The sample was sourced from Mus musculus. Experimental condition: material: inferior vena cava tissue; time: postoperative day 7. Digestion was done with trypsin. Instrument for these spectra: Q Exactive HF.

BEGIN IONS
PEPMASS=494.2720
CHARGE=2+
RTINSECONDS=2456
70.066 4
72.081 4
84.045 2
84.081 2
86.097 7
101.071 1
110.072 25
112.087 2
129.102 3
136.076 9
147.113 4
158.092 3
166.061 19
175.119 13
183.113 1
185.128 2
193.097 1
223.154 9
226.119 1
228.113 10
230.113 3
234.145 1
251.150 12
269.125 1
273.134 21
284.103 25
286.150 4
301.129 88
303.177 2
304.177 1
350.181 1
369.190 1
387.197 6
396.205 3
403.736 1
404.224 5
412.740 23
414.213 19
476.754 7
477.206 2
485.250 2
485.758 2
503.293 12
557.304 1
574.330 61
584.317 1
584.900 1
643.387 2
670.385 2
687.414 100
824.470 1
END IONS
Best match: YHLAVTQR
Confidence in the match: 0.99
Alternatives: none found
Formula: C44H70N14O12
Share of listed intensity explained: 83%
Bond coverage: 7 of 7
From protein: Amine oxidase [copper-containing] 3 (Aoc3, O70423)
Protein positions: 630-637
Protein's organism: Mus musculus
Precursor neutral mass: 986.529 Da
Residues whose order the peaks leave open: none
Fragment assignments: {"72.081": "imm(V)", "84.045": "imm(Q-17)", "86.097": "imm(L/I)", "101.071": "imm(Q)", "110.072": "imm(H)", "112.087": "imm(R-17)", "136.076": "imm(Y)", "158.092": "y1-17", "175.119": "y1", "185.128": "internal LA", "223.154": "internal HL-28", "230.113": "internal TQ", "251.150": "internal HL", "273.134": "a2", "286.150": "y2-17", "301.129": "b2", "303.177": "y2", "387.197": "y3-17", "396.205": "b3-18", "403.736": "y7-18^2", "404.224": "y3", "412.740": "y7^2", "414.213": "b3", "485.250": "b4", "485.758": "precursor-17^2", "503.293": "y4", "557.304": "y5-17", "574.330": "y5", "584.317": "b5", "670.385": "y6-17", "687.414": "y6", "824.470": "y7"}